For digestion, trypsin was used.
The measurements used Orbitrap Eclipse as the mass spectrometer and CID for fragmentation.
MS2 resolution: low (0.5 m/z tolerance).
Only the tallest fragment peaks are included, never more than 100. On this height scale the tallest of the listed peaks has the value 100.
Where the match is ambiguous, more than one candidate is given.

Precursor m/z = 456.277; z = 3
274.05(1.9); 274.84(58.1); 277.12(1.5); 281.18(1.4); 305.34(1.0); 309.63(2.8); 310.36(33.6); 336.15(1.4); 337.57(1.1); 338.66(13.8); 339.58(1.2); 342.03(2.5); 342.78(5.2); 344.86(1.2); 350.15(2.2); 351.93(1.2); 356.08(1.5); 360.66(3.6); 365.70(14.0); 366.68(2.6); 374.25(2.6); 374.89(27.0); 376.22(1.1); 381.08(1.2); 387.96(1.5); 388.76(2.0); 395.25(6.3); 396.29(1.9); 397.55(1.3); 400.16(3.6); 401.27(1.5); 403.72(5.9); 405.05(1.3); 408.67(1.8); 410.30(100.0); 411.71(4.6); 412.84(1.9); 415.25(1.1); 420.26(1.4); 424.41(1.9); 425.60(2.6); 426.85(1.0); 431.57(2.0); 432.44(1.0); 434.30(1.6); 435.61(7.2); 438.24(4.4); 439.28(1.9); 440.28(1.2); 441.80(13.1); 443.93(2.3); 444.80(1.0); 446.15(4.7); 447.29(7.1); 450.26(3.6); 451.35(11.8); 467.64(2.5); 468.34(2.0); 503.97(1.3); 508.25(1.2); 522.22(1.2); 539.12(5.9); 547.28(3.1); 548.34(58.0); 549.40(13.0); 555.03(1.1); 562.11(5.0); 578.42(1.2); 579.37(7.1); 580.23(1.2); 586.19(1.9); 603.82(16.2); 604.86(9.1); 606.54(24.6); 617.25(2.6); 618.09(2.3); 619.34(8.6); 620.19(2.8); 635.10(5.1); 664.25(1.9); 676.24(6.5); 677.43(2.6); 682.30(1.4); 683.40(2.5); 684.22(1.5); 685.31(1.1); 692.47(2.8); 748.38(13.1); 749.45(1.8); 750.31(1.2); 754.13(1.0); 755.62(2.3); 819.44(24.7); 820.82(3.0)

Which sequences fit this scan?
  [+304.2071]-DQSIAPK[+304.2071], probability 99%

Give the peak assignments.
451.35  y1+
548.34  y2+
619.34  y3+
310.36  y3++
748.38  b4+
374.89  b4++
617.25  b3-H2O+
365.70  b4-H2O++
274.84  y2++ or b2++
410.30  b5++ or y5++
819.44  y5+ or b5+
549.40  y2+ isotope
620.19  y3+ isotope
749.45  b4+ isotope